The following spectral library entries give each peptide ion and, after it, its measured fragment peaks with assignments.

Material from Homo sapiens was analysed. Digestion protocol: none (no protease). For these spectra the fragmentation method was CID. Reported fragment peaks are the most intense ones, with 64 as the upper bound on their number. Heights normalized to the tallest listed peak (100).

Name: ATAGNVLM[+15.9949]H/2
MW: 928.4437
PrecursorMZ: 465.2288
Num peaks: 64
145.097 2 a2
151.031 5
151.038 4
155.081 4 b2-18
156.076 3 y1
166.053 3
173.092 9 b2
178.262 4
178.271 7
218.148 3
226.082 19
226.118 8 b3-18
234.144 11
237.089 4
258.053 3
303.111 11 y2
315.201 3
323.637 3
342.175 3 internal-AGNV
343.197 9
346.148 3
379.186 35 y7(2+)
380.154 3
398.165 3 b5-17
405.178 13
415.170 16
416.196 43 y3
416.226 3
424.175 35
424.224 10
425.697 3
429.711 11 y8(2+)
432.243 22
432.577 9
434.209 4
442.159 3
443.598 25
443.932 11
446.735 2
447.216 3
447.278 3
447.712 8
448.118 100
451.165 4
459.596 3
479.222 4
487.933 3
496.250 4 b6-18
497.232 15 b6-17
514.260 6 b6
515.263 14 y4
525.313 12
586.320 24
605.294 9
622.270 20
629.307 13 y5
657.427 9
686.329 37 y6
691.291 3
693.403 8
696.177 18
757.364 58 y7
764.436 13
787.239 3
Assignment confidence: 99%

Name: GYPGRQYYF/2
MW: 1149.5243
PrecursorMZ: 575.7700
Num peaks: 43
193.097 2 a2
299.138 3 internal-YY-28
327.133 3 internal-YY
329.149 3 y2
383.187 2
422.138 1
465.726 100 y7(2+)
479.231 7
484.224 3 b8-18(2+)
493.229 21 b8(2+)
495.793 1
500.740 1
501.233 1
502.288 2
509.743 1
509.789 2
510.284 3
518.295 4
518.796 12
531.262 1 b5
532.249 2
533.253 3
534.257 3
534.826 2
543.835 3
544.281 1
553.325 2
557.279 1
557.772 3
615.419 1
616.421 3
711.514 1
723.382 2
724.379 2
822.381 5 b7
823.456 3
829.505 2
830.507 2
833.399 1 y6
930.445 10 y7
985.451 5 b8
993.568 2
1090.631 1
Assignment confidence: 99%